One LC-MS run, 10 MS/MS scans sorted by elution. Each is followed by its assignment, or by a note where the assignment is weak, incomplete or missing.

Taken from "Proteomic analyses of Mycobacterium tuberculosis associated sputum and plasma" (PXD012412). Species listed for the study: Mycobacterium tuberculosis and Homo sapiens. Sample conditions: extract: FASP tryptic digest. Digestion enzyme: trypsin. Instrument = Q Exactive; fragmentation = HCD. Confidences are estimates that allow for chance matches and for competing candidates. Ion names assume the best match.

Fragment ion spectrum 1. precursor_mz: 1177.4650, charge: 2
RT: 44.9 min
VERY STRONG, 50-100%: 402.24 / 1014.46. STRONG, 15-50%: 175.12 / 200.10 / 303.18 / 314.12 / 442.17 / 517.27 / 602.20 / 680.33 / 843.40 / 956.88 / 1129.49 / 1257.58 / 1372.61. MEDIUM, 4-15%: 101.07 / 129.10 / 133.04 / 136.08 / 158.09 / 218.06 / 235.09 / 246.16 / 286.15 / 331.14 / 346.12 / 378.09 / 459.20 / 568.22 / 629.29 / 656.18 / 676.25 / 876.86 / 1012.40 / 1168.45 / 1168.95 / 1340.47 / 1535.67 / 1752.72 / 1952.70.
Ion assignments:
175.12,y1 +R
246.16,y2 +A
303.18,y3 +G
402.24,y4 +V
517.27,y5 +D
680.33,y6 +Y
843.40,y7 +Y
1014.46,y9 +GN
1129.49,y10 +D
1257.58,y11 +K
629.29,y11++
1372.61,y12 +D
1535.67,y13 +Y
1752.72,y15 +GC(+57.02)
876.86,y15++
956.88,y16++ +C(+57.02)
314.12,b3 +C(+39.99)VA
442.17,b4 +Q
602.20,b5 +C(+57.02)
1340.47,b11
1952.70,b16
158.09,y1-NH3
286.15,y3-NH3
1012.40,y17-NH3++
1168.45,p-H2O++
1168.95,p-NH3++
200.10,internal AQ
218.06,internal C(+57.02)G
346.12,internal QC(+57.02)G
378.09,internal C(+57.02)GC(+57.02)
459.20,internal VAQC(+57.02)
101.07,Imm-Q
133.04,Imm-C(cam)
136.08,Imm-Y
Putative peptide: C(+39.99)VAQC(+57.02)GC(+57.02)YDKDGNYYDVGAR
Probability: 0.70
Not ruled out: none

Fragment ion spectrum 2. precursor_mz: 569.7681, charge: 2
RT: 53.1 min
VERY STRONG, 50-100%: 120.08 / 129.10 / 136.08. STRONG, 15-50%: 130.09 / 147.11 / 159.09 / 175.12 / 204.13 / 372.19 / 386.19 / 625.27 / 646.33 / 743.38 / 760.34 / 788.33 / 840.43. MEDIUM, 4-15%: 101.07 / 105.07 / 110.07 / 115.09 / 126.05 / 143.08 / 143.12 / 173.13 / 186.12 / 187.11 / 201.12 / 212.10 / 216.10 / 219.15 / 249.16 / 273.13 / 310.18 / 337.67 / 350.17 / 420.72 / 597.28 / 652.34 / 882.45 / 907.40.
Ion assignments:
147.11,y1 +K
204.13,y2 +G
625.27,b4
788.33,b5 +Y
129.10,y1-H2O
130.09,y1-NH3
186.12,y2-H2O
187.11,y2-NH3
597.28,a4
760.34,a5
120.08,Imm-F
136.08,Imm-Y
Putative peptide: (+43.01)-DRYFYFGK
Probability: 0.70
Not ruled out: none

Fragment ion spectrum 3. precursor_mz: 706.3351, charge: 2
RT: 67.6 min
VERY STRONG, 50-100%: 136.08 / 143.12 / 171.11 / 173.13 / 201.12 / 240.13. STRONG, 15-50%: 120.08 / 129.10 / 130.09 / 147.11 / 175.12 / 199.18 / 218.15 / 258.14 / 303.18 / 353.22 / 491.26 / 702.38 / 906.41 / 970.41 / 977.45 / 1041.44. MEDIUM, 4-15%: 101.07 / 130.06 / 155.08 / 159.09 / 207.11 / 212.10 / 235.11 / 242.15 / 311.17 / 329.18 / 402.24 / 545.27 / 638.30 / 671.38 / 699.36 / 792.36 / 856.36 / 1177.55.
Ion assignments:
147.11,y1 +K
218.15,y2 +A
491.26,y4 +C(+57.02)L
638.30,y5 +M(+15.99)
856.36,y6 +W(+31.99)
970.41,y7 +N
1041.44,y8 +A
171.11,b2 +GI
258.14,b3 +S
129.10,y1-H2O
130.09,y1-NH3
201.12,y2-NH3
906.41,y7-CH4SO
977.45,y8-CH4SO
1177.55,y10-CH4SO
240.13,b3-H2O
353.22,b4-H2O
143.12,a2
159.09,Imm-W
Putative peptide: GISLANW(+31.99)M(+15.99)C(+57.02)LAK
Probability: 0.90
Not ruled out: none

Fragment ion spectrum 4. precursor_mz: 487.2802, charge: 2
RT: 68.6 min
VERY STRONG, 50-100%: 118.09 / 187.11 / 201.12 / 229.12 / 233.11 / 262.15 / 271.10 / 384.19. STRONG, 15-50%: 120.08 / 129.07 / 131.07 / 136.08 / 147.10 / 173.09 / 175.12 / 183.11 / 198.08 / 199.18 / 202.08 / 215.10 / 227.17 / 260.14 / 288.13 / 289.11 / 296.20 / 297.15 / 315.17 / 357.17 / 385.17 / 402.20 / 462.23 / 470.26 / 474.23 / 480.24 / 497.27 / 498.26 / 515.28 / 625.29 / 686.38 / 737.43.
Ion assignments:
118.09,y1 +V
233.11,y2 +D
201.12,b2 +IS
315.17,b3 +N
402.20,b4 +S
515.28,b5 +L
215.10,y2-H2O
183.11,b2-H2O
297.15,b3-H2O
384.19,b4-H2O
385.17,b4-NH3
497.27,b5-H2O
498.26,b5-NH3
199.18,internal LI-CO
202.08,internal SN
227.17,internal LI
229.12,internal LD
271.10,internal SNS-H2O
289.11,internal SNS
Putative peptide: ISNSLILDV
Probability: 0.99
Not ruled out: none

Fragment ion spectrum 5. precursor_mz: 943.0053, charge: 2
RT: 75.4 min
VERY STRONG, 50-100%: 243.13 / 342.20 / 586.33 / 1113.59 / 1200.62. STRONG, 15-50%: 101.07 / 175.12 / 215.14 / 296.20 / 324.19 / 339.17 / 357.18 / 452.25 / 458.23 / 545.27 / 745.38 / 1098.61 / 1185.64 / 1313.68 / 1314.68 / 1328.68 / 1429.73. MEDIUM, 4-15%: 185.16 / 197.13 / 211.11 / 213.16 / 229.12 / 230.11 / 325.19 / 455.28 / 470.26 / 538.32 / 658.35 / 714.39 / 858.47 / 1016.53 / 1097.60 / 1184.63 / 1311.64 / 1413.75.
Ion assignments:
175.12,y1 +R
1185.64,y9
1314.68,y10 +E
1413.75,y11 +V
342.20,b3 +LLD
1311.64,b11
324.19,b3-H2O
101.07,Imm-Q
Putative peptide: LLDEVEELLEQERLR at M+1
Probability: 0.85
Not ruled out: none

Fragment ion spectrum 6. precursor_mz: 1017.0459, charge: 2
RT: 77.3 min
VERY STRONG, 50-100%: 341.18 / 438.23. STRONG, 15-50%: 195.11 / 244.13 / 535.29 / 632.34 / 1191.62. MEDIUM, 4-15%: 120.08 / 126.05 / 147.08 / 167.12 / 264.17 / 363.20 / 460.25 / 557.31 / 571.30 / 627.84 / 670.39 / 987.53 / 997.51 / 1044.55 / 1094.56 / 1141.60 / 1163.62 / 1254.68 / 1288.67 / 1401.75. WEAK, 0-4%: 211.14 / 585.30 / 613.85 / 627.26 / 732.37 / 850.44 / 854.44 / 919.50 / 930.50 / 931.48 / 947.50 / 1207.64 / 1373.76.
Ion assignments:
147.08,y1 +Q
244.13,y2 +P
341.18,y3 +P
438.23,y4 +P
535.29,y5 +P
632.34,y6 +P
211.14,b2 +IP
670.39,b7
930.50,b9 +PY
987.53,b10 +G
1141.60,b12 +PG
1254.68,b13 +I
1401.75,b14 +F
1373.76,a14
167.12,internal PP-CO
195.11,internal PP
363.20,internal PPPA
460.25,internal PPPPA
557.31,internal PPPPPA
585.30,internal PYGPGI
120.08,Imm-F
Putative peptide: IPPPPPAPYGPGIFPPPPPQ
Probability: 0.98
Not ruled out: none

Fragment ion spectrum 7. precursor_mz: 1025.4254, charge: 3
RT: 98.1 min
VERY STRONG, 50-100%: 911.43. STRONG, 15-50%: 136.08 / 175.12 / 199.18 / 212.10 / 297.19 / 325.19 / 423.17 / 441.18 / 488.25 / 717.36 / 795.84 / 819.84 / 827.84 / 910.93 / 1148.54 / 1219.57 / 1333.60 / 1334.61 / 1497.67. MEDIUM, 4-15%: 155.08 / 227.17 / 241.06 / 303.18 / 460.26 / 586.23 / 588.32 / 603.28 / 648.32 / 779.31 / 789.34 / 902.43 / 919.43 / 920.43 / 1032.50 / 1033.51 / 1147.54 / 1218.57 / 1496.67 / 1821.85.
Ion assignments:
175.12,y1 +R
648.32,y5
779.31,y12++
827.84,y13++ +P
241.06,b2 +C(+39.99)P
441.18,b4 +VT
795.84,y13-CH4SO++
423.17,b4-H2O
586.23,b5-H2O
325.19,internal LNP
136.08,Imm-Y
Putative peptide: C(+39.99)PVTYGQC(+57.02)LMLNPPNFC(+57.02)EM(+15.99)DGQC(+57.02)KR
Probability: 0.40
Not ruled out: none

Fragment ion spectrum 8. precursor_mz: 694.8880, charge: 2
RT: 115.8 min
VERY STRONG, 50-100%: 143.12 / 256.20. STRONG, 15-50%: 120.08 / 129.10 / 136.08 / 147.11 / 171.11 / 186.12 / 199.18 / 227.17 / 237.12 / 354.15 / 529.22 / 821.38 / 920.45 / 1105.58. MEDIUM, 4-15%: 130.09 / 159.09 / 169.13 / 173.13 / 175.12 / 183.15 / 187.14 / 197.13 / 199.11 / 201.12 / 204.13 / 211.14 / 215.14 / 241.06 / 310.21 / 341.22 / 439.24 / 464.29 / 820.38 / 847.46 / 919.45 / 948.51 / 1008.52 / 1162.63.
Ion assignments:
147.11,y1 +K
464.29,y4 +FGL
1008.52,y9
1105.58,y10 +P
171.11,b1 +(+57.02)-L
129.10,y1-H2O
130.09,y1-NH3
143.12,a1
256.20,a2
183.15,internal LP-CO
199.11,internal PT
211.14,internal LP
529.22,internal PTNTD
120.08,Imm-F
Putative peptide: (+57.02)-LLPTNTDIFGLK
Probability: 0.40
Not ruled out: none

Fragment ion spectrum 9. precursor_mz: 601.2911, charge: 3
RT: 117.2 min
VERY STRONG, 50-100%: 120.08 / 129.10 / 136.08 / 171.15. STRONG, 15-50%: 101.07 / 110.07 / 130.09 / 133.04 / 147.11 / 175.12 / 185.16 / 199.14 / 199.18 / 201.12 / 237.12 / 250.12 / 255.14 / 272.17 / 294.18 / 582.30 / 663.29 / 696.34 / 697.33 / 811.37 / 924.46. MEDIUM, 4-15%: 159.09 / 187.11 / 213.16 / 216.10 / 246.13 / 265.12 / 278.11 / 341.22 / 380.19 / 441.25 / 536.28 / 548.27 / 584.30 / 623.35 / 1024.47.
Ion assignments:
147.11,y1 +K
294.18,y2 +F
441.25,y3 +F
199.14,b2 +VV
129.10,y1-H2O
130.09,y1-NH3
623.35,y5-CH4SO
171.15,a2
187.11,internal VS
250.12,internal YN-CO
278.11,internal YN
101.07,Imm-Q
110.07,Imm-H
120.08,Imm-F
136.08,Imm-Y
Putative peptide: VVSTN(+0.98)YNQHAM(+15.99)VFFK
Probability: 0.15
Not ruled out: VVSTNYNQ(+0.98)HAM(+15.99)VFFK (0.15); VVSTNYN(+0.98)QHAM(+15.99)VFFK (0.15); VVSTNYNQHAM(+15.99)VFFK at M+1 (0.05)

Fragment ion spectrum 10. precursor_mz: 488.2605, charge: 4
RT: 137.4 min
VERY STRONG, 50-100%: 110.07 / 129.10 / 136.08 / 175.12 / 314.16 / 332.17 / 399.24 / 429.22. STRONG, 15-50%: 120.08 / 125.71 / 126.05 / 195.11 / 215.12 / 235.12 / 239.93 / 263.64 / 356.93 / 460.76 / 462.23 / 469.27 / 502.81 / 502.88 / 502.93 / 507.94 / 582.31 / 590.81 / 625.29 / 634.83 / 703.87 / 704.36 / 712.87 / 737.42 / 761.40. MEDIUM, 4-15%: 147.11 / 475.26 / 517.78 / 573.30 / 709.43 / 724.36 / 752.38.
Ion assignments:
175.12,y1 +R
469.27,y7++
590.81,y9++ +QN(+0.98)
712.87,y11++ +PF
761.40,y12++ +P
507.94,y12+++
235.12,b2 +HP
332.17,b3 +P
429.22,b4 +P
215.12,b4++
263.64,b5++ +P
460.76,y7-NH3++
582.31,y9-NH3++
314.16,b3-H2O
752.38,b7-H2O
195.11,internal PP
110.07,Imm-H
120.08,Imm-F
Putative peptide: HPPPPPFQN(+0.98)QQRPPRR
Probability: 0.50
Not ruled out: HPPPPPFQ(+0.98)NQQRPPRR (0.10)